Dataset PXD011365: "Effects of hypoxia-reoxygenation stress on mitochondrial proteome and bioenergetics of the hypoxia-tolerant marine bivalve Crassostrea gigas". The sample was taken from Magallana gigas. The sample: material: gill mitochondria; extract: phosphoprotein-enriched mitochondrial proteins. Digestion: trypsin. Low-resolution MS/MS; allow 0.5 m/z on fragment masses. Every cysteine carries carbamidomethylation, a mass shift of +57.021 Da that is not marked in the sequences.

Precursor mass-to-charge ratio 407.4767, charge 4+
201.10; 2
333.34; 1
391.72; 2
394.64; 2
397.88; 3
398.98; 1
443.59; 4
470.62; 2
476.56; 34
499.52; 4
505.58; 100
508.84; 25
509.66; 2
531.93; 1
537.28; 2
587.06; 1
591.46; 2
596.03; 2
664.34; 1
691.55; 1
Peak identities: y10++ = 596.03; y10+++ = 397.88; y11+++ +H = 443.59; y12+++ +V = 476.56; y13+++ +S = 505.58; y10-H2O+++ = 391.72
Rank 1: LSVHQFKPEDISVK (confident)
Elemental formula: C74H119N19O22
Calculated monoisotopic mass: 1625.8777 Da
Precursor mass error: -0.0 ppm
Matched intensity: 76%
Bonds covered: 4 of 13
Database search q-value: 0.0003
Protein match: Alpha-crystallin B chain (CGI_10012084, K1PS84)
Location: 104-117
Species: Magallana gigas
Measured neutral mass: 1625.878 Da